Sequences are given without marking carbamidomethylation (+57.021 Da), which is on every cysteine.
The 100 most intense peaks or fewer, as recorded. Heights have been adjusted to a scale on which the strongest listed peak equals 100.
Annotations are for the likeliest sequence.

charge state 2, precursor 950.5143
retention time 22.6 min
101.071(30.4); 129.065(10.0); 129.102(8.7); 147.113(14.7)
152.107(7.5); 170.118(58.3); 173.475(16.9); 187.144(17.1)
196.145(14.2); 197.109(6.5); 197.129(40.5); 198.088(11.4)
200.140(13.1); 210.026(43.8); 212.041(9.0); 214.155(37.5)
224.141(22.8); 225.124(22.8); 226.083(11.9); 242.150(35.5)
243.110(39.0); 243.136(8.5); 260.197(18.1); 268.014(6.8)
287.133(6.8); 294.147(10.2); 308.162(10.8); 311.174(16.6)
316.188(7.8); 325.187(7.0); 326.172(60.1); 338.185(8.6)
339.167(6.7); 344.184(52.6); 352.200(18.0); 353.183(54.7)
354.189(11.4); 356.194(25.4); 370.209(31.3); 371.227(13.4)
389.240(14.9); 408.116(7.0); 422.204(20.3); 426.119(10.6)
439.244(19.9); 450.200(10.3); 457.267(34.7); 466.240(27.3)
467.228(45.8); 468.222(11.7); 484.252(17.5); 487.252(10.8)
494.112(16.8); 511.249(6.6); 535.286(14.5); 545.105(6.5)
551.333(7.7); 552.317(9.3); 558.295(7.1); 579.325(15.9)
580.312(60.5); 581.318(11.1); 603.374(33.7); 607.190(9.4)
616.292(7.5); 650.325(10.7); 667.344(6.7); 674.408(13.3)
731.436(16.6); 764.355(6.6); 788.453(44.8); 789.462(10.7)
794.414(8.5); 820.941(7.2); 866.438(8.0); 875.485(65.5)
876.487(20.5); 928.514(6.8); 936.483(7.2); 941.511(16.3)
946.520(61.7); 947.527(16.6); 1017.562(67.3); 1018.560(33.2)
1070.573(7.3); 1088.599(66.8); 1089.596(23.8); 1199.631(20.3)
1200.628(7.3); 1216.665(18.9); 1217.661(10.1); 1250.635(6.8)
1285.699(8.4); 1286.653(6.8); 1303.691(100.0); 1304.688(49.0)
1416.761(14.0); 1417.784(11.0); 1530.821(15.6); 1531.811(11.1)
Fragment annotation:
1303.691,y13
1017.562,y10
1088.599,y11
875.485,y8
946.520,y9
580.312,b5-17
326.172,internal-K(+86.04)E-18
353.183,b3-17
344.184,internal-K(+86.04)E
1304.688,y13 M+1
467.228,b4-17
788.453,y7
243.110,internal-QN
214.155,a2
242.150,b2
457.267,internal-K(+86.04)EL
603.374,y4
1018.560,y10 M+1
370.209,b3
101.071,a1
466.240,b4-18
356.194,internal-LQN
1089.596,y11 M+1
225.124,b2-17
224.141,b2-18
876.487,y8 M+1
1199.631,y12-17
1216.665,y12
260.197,y2
352.200,b3-18
484.252,b4
731.436,y6
947.527,y9 M+1
941.511,prec-18^2
579.325,b5-18
1530.821,y15
389.240,y3
147.113,y1
1416.761,y14
371.227,y3-18
674.408,y5
354.189,b3-17 M+1
581.318,b5-17 M+1
789.462,y7 M+1
1217.661,y12 M+1
129.065,internal-GA
129.102,y1-18
243.136,internal-EL
794.414,b7-18
866.438,b8-17
316.188,internal-K(+86.04)E-28
1070.573,y11-18
1200.628,y12-17 M+1
936.483,b9-18
820.941,y16-18^2
287.133,internal-SQA
1286.653,y13-17
928.514,y9-18
667.344,b6-17
Interpretation: QLQNISQAAASGGAK(+86.04)ELK [very likely]
Elemental formula: C80H138N24O29
Theoretical neutral mass: 1899.0062 Da
Precursor mass error: +4.2 ppm
Share of listed intensity explained: 74%
Taxon: Mus musculus
Order taken from the database: Q1-L2

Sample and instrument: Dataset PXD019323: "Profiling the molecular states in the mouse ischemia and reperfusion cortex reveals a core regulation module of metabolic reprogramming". The sample under study is from Mus musculus. Enzyme used for proteolysis: trypsin. Instrument used: Q Exactive Plus. Fragmentation used: HCD.